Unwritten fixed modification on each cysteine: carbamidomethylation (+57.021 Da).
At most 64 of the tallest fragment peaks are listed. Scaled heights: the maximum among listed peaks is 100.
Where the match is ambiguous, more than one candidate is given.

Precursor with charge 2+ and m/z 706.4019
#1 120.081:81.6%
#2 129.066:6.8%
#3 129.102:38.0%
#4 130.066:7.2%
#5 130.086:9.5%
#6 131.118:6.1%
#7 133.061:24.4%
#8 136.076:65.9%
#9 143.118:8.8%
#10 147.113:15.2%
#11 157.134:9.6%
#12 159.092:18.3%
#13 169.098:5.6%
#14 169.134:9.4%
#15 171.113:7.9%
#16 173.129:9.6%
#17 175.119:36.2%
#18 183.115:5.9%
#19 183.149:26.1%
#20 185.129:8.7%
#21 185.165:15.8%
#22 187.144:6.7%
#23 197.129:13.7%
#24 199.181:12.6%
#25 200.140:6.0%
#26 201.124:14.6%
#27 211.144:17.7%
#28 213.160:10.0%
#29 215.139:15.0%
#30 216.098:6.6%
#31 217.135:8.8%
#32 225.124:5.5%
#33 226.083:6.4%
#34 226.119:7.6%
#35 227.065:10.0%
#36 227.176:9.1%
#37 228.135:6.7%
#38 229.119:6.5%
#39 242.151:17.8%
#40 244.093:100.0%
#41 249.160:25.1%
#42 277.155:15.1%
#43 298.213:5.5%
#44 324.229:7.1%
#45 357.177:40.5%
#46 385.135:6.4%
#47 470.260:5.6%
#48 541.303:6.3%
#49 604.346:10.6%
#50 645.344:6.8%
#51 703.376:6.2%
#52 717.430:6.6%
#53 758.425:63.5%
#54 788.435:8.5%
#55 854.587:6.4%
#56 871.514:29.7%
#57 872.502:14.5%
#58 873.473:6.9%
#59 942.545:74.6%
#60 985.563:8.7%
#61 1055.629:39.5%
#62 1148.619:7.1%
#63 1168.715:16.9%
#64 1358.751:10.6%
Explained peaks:
175.119  y1
758.425  y6
871.514  y7
942.545  y8
1055.629  y9
1168.715  y10
244.093  b2
357.177  b3
470.260  b4
541.303  b5
226.083  b2-H2O
227.065  b2-NH3
216.098  a2
298.213  int LIA
324.229  int LPI
Top candidate: DQLIALPIIMER [0.99]
Molecular formula: C63H110N16O18S | Intensity explained: 40% | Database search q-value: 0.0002 | Neutral mass: 1410.789 Da | Residues whose order the peaks leave open: D1-Q2, P7-E11

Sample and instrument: Protein digestion was performed with trypsin. MS instrument: Q Exactive HF | fragmentation: HCD.